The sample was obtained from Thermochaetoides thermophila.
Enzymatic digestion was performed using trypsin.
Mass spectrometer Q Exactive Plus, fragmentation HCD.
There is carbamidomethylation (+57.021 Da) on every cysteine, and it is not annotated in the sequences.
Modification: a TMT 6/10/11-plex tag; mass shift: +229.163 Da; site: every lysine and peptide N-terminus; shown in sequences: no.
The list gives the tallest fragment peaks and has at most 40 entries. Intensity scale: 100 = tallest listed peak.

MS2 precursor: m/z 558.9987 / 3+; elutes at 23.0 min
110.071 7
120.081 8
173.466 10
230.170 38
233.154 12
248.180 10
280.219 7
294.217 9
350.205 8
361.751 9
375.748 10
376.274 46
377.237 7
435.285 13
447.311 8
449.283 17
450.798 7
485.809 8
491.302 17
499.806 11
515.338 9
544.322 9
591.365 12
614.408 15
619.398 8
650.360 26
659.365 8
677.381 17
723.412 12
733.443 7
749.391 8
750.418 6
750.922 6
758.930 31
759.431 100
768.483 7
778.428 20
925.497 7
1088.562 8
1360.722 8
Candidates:
1. KYFTWDK, 99%
Formula: C73[13C]12H126N13[15N]3O18 | Monoisotopic mass: 1673.9750 Da | Error: -0.4 ppm | Cleavages seen: 6 of 6 | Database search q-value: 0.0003 | Source protein: alpha-glucosidase (CTHT_0064960, G0SG42) | Location: 451-457 | Species: Chaetomium thermophilum | Observed mass: 1673.974 Da
Fragment ions: 120.081 imm(F); 230.170 whole tag; 294.217 b1²⁺; 375.748 b2²⁺; 376.274 y1; 449.283 b3²⁺; 491.302 y2; 499.806 b4²⁺; 650.360 b6²⁺; 659.365 y3-H2O; 677.381 y3; 778.428 y4; 925.497 y5; 1088.562 y6